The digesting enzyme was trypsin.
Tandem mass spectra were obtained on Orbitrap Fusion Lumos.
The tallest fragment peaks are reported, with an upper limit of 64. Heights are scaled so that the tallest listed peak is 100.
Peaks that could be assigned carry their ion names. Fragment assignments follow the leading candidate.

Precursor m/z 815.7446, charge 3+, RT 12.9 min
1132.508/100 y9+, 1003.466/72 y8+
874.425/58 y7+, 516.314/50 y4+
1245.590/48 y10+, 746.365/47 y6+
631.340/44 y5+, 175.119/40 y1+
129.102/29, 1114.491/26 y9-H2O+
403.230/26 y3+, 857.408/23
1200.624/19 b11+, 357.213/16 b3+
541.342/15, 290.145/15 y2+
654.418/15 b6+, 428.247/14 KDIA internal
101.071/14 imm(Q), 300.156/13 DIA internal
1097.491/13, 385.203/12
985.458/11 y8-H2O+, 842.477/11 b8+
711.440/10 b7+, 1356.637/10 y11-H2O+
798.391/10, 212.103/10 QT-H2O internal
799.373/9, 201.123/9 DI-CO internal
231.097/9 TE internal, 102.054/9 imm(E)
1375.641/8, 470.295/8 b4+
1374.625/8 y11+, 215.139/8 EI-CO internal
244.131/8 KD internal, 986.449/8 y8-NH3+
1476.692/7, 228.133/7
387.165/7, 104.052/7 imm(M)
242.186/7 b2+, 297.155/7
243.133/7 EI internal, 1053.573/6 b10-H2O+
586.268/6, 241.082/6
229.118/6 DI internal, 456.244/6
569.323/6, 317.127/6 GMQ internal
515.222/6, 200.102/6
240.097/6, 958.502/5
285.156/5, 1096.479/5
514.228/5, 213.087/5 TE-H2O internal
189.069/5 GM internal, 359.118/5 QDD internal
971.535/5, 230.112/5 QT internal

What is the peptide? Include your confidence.
LKDIALGMQTEIEEQDDILDR
Assignment confidence: very high, 99%

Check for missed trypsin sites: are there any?
1, on the C-terminal side of K2.